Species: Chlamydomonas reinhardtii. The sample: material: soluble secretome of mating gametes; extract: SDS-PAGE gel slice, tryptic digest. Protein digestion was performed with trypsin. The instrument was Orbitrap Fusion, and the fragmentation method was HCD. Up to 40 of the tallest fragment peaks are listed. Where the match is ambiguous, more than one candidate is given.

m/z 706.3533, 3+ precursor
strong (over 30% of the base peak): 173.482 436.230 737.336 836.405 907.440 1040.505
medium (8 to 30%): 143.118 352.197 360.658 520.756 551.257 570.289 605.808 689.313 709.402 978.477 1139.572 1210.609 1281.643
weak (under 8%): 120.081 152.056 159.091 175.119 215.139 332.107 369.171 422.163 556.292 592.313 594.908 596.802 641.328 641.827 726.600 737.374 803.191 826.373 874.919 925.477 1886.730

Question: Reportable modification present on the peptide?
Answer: No, there is none to report.

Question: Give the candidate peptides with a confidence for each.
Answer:
1. TIHPLFTDDVAAVWDFNR (0.99)

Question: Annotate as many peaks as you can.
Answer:
y1: 175.119
y3: 436.230
y4: 551.257
y5: 737.336
y5^2: 369.171
y6: 836.405
y7: 907.440
y8: 978.477
b2: 215.139
b3: 352.197
b6: 709.402
b8: 925.477
b9: 1040.505
b9^2: 520.756
b10: 1139.572
b10^2: 570.289
b11: 1210.609
b11^2: 605.808
b12: 1281.643
b12^2: 641.328
y5-NH3^2: 360.658
y15-NH3^2: 874.919
internal-TDD: 332.107
internal-PLFTDD: 689.313
imm F: 120.081
imm W: 159.091
b12^2 13C: 641.827